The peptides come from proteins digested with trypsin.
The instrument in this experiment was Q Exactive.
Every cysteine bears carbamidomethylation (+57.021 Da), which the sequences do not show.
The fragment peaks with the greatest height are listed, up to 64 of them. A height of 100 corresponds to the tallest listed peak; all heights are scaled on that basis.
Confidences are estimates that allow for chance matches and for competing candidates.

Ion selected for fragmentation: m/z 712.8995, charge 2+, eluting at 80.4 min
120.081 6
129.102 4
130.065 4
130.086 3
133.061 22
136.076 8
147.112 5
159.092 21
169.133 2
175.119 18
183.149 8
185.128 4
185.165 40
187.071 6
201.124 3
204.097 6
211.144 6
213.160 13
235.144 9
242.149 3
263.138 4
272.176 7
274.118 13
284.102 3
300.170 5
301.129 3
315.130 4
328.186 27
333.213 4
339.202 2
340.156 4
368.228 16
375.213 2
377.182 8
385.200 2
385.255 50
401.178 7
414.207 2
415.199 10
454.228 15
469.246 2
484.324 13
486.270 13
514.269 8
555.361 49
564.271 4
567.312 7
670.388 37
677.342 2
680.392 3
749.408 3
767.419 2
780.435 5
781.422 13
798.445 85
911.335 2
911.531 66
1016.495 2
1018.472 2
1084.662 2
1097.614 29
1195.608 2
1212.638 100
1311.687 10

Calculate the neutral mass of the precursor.
Multiplying (m/z − 1.00728) by 2 gives a neutral mass of 1423.784 Da.

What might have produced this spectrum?
  IVDWLQDAVPLR	firm, 99%

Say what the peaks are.
- 175.12: y1
- 385.26: y3
- 484.32: y4
- 555.36: y5
- 670.39: y6
- 798.45: y7
- 911.53: y8
- 1097.61: y9
- 1212.64: y10
- 213.16: b2
- 328.19: b3
- 514.27: b4
- 368.23: y3-NH3
- 780.44: y7-H2O
- 781.42: y7-NH3
- 1195.61: y10-NH3
- 185.17: a2
- 486.27: a4
- 183.15: internal PL-CO
- 187.07: internal DA
- 211.14: internal PL
- 242.15: internal LQ
- 272.18: internal WL-CO
- 300.17: internal WL
- 315.13: internal QDA
- 415.20: internal DWL
- 159.09: W immonium

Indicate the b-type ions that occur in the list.
b2, b3 and b4.